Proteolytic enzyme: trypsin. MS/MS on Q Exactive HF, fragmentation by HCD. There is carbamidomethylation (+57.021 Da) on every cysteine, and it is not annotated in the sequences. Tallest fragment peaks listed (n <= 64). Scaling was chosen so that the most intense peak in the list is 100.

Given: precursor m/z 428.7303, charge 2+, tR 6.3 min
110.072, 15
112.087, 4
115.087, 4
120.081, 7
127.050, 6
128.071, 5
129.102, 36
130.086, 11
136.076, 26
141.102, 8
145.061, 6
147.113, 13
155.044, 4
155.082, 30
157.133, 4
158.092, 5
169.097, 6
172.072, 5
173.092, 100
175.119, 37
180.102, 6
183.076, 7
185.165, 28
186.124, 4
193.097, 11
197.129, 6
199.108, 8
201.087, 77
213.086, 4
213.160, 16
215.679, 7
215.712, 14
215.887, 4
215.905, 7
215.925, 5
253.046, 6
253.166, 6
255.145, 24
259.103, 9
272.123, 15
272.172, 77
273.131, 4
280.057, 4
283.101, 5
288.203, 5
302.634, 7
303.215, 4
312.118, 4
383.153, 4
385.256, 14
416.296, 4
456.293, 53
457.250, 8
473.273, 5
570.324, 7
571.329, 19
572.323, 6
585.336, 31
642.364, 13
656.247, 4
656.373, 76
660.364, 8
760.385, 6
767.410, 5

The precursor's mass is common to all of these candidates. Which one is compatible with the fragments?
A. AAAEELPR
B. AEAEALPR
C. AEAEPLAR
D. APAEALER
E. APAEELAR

Answer: B
Matches (b and y ions) = 3 for A, 8 for B, 6 for C, 2 for D and 2 for E.

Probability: 99%
Labelled peaks: immonium R-NH3 112.087, y1-NH3 158.092, a2 173.092, y1 175.119, b2-H2O 183.076, b2 201.087, y2-NH3 255.145, b3 272.123, y2 272.172, b4-H2O 383.153, y3 385.256, y4 456.293, y5 585.336, y6 656.373, y7-H2O 767.410